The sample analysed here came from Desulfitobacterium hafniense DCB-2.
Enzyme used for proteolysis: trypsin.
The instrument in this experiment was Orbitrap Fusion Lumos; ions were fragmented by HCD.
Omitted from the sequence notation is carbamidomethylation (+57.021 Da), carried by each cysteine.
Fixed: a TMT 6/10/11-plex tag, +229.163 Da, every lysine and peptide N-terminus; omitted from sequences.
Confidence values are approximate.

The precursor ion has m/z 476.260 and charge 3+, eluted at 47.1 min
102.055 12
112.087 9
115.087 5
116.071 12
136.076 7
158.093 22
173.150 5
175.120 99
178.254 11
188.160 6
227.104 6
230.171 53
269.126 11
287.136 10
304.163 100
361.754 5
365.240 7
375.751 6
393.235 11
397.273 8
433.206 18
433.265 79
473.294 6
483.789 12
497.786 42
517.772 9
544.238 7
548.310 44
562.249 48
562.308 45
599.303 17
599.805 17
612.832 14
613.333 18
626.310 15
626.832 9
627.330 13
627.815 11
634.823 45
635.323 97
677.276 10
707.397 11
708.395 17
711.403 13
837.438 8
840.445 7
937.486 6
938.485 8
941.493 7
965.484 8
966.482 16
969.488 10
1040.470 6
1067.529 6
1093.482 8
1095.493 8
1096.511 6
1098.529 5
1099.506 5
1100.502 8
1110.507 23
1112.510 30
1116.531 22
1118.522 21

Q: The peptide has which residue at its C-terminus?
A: Arginine, written R.

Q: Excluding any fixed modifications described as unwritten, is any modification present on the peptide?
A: Nope.

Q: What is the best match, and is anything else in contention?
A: YKDEEER
Assignment confidence: 99%
Also possible: none

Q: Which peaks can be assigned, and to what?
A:
  102.055 immonium E
  112.087 immonium R-NH3
  136.076 immonium Y
  158.093 y1-NH3
  175.120 y1
  230.171 whole tag
  287.136 y2-NH3
  304.163 y2
  365.240 a1
  375.751 b2^2+
  393.235 b1
  433.206 y3
  433.265 b3^2+
  473.294 KD internal
  497.786 b4^2+
  517.772 y6^2+
  544.238 y4-H2O
  562.249 y4
  562.308 b5^2+
  626.832 b6^2+
  627.330 b6^2+ isotope
  677.276 y5